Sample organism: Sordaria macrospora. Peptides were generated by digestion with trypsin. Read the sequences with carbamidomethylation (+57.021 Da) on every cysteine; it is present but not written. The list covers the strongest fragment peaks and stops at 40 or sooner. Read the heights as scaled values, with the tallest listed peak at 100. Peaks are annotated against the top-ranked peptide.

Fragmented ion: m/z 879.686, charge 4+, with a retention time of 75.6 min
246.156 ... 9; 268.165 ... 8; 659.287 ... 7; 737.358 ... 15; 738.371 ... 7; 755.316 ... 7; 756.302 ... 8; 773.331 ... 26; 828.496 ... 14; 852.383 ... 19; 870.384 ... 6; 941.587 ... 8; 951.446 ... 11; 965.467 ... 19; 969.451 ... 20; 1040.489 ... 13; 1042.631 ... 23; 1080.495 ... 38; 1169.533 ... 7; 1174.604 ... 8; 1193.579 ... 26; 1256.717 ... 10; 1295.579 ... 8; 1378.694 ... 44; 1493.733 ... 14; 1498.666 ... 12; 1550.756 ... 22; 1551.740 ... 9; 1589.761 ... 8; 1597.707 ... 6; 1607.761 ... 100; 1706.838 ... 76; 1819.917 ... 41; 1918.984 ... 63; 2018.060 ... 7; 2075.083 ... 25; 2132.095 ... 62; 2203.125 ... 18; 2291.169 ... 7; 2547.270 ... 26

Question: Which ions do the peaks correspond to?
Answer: y2 = 246.156, b3-H2O = 268.165, b6 = 659.287, y6 = 737.358, b7-H2O = 755.316, b7-NH3 = 756.302, b7 = 773.331, y7 = 852.383, b8 = 870.384, b9-H2O = 951.446, y8 = 965.467, b9 = 969.451, b10 = 1040.489, y9 = 1080.495, b11 = 1169.533, y10 = 1193.579, b13-H2O = 1295.579, y12 = 1378.694, y13 = 1493.733, b16 = 1498.666, y14 = 1550.756, y15-H2O = 1589.761, y15 = 1607.761, y16 = 1706.838, y17 = 1819.917, y18 = 1918.984, y19 = 2018.060, y20 = 2075.083, y21 = 2132.095, y22 = 2203.125, y26 = 2547.270

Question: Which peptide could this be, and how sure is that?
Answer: ATIDEENPVAEGSAGGVVIVGGN[+0.9840]GKIDIDNTFEAR
Confidence: 98%
Other possibilities: none

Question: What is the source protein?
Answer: Vacuolar ATP synthase subunit E (SMACR_05215, A0A8S8ZQT9), residues 169 to 203.